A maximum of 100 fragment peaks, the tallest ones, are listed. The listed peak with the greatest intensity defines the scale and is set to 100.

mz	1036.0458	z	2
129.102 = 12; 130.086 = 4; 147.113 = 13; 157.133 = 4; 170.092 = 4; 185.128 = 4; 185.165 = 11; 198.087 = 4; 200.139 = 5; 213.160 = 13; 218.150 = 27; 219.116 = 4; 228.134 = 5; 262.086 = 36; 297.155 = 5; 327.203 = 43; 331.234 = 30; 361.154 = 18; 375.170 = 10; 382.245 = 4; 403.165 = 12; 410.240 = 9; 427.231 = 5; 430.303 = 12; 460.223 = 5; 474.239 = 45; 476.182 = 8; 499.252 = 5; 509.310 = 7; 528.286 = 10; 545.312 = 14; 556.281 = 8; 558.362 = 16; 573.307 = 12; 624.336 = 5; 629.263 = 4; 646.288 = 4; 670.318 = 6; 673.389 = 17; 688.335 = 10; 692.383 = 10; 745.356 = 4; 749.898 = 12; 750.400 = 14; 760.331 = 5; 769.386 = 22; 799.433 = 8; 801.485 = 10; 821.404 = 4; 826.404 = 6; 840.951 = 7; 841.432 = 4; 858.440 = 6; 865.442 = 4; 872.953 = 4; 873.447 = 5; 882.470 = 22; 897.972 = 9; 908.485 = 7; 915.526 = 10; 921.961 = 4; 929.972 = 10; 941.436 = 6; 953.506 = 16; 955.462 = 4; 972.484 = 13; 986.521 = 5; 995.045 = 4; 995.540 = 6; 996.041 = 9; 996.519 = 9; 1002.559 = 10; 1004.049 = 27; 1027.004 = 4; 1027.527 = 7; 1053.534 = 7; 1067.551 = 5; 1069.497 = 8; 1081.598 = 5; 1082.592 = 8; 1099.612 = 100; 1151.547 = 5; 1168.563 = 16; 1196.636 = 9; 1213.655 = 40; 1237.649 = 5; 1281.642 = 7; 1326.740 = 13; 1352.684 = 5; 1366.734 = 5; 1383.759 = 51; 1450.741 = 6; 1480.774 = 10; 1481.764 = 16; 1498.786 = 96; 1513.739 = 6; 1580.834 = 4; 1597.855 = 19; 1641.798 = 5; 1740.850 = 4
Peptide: VLNM[Oxidation]VN[Deamidated]GLNPSNKDQVLAK
How sure: 99%
Alternative assignments: n/a
Molecular formula: C88H151N25O30S; Theoretical neutral mass: 2070.0779 Da; Error: -0.4 ppm; Bonds covered: 18 of 18; Neutral mass: 2070.077 Da; Stretches of unproven order: none
Fragment assignments:
mz,ion
129.102,y1-H2O
130.086,y1-NH3
147.113,y1
157.133,int. LA-CO
185.128,int. LA
185.165,a2
200.139,y2-H2O
213.160,b2
218.150,y2
228.134,int. LN
262.086,int. NM[Oxidation]
327.203,b3
331.234,y3
361.154,int. NM[Oxidation]V
375.170,int. LNM[Oxidation]
410.240,b4-CH4SO
427.231,int. PSNK
430.303,y4
474.239,b4
476.182,int. NM[Oxidation]VN[Deamidated]
509.310,b5-CH4SO
545.312,a5
556.281,b5-NH3
558.362,y5
573.307,b5
624.336,b6-CH4SO
670.318,b6-H2O
673.389,y6
688.335,b6
692.383,y13²⁺
745.356,b7
749.898,y14²⁺
750.400,y14²⁺ iso1
799.433,y15²⁺
801.485,y7
821.404,b15²⁺
840.951,y16-CH4SO²⁺
858.440,b8
872.953,y16²⁺
873.447,y16²⁺ iso1
897.972,y17-CH4SO²⁺
908.485,b9-CH4SO
915.526,y8
929.972,y17²⁺
955.462,b9-NH3
972.484,b9
986.521,y18²⁺
1002.559,y9
1004.049,parent-CH4SO²⁺
1027.527,parent-NH3²⁺
1081.598,y10-H2O
1082.592,y10-NH3
1099.612,y10
1196.636,y11-NH3
1213.655,y11
1326.740,y12
1366.734,y13-NH3
1383.759,y13
1480.774,y14-H2O
1481.764,y14-NH3
1498.786,y14
1513.739,b14
1580.834,y15-NH3
1597.855,y15
1641.798,b15
1740.850,b16

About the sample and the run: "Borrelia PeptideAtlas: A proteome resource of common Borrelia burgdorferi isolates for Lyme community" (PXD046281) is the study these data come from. Taxon: Borreliella burgdorferi. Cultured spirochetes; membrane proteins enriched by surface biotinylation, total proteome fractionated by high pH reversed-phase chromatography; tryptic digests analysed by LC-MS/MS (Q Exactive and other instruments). The sample: run type: fraction series; strain: B31-5A4; extract: total proteome, high pH reversed-phase fractionation; fraction: fraction 6.